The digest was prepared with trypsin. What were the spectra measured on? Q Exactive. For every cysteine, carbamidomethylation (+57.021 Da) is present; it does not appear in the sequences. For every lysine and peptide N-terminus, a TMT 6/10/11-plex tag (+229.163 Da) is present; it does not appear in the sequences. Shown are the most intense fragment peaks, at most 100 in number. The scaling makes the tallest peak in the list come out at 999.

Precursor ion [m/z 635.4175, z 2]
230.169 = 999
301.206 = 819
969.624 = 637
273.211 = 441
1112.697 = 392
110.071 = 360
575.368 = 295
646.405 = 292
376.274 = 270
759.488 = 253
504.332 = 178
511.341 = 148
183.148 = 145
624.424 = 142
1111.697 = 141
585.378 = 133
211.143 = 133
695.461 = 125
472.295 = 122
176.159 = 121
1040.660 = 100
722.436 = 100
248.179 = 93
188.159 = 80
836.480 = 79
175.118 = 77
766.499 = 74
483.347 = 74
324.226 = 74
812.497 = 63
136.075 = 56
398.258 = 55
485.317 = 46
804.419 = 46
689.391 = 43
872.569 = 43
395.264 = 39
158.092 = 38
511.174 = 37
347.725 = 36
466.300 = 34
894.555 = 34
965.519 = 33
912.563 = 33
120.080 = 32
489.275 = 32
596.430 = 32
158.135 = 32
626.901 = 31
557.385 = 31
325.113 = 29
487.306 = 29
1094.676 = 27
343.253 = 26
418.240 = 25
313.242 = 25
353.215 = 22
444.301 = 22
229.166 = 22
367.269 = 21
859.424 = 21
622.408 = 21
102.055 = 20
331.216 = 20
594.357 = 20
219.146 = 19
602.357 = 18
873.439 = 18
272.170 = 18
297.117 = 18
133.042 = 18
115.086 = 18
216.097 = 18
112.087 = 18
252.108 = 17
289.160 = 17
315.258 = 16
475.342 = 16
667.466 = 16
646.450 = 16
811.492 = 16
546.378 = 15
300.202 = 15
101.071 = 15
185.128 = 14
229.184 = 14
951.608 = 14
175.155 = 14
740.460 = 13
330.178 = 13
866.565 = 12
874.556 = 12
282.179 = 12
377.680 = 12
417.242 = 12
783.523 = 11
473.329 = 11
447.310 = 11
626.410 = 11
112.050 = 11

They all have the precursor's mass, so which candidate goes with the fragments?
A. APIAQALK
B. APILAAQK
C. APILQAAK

Best fit: B

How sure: confident, 99%
Peaks accounted for:
376.274	y1
504.332	y2
575.368	y3
646.405	y4
759.488	y5
872.569	y6
969.624	y7
485.317	y7 2+
301.206	b1
398.258	b2
511.341	b3
624.424	b4
695.461	b5
766.499	b6
894.555	b7
487.306	y2-NH3
273.211	a1
483.347	a3
596.430	a4
667.466	a5
866.565	a7
626.410	parent-H2O 2+
626.901	parent-NH3 2+
183.148	internal PI-CO
185.128	internal LA
211.143	internal PI
324.226	internal PIL
395.264	internal PILA
466.300	internal PILAA
594.357	internal PILAAQ
101.071	Imm-Q
230.169	cleaved tag